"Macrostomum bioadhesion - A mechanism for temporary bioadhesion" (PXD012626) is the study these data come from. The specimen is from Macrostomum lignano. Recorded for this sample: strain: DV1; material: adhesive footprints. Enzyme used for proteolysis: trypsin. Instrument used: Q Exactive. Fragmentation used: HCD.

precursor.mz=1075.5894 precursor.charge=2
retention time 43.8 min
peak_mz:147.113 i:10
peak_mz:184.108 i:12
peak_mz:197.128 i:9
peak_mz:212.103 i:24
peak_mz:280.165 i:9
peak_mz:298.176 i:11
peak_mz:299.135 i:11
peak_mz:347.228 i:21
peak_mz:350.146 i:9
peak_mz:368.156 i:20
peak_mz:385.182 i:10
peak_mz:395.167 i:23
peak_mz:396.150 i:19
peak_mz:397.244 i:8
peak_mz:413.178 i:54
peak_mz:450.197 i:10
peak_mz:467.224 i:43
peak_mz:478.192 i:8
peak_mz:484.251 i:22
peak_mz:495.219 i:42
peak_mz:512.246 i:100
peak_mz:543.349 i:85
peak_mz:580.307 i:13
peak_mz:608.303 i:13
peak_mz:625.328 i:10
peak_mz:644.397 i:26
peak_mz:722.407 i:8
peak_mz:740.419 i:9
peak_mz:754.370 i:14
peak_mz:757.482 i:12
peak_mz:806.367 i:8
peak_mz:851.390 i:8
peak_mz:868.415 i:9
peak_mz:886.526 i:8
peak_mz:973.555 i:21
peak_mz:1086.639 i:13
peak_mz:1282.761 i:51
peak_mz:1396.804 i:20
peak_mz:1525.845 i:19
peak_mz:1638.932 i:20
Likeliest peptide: [Carbamidomethyl]-GPSNVIENPVLSELTPVTVK - about even, 50%
Measured neutral mass: 2149.164 Da
Labelled peaks: 147.113 is y1, 184.108 is a2, 197.128 is internal PV, 212.103 is b2, 280.165 is internal TPV-H2O, 298.176 is internal TPV, 299.135 is b3, 347.228 is y3, 385.182 is a4, 395.167 is b4-H2O, 396.150 is b4-NH3, 397.244 is internal PVLS, 413.178 is b4, 484.251 is a5, 495.219 is b5-NH3, 512.246 is b5, 543.349 is y5, 608.303 is b6-NH3, 625.328 is b6, 644.397 is y6, 754.370 is b7, 757.482 is y7, 851.390 is b8-NH3, 868.415 is b8, 886.526 is y8, 973.555 is y9, 1086.639 is y10, 1282.761 is y12, 1396.804 is y13, 1525.845 is y14, 1638.932 is y15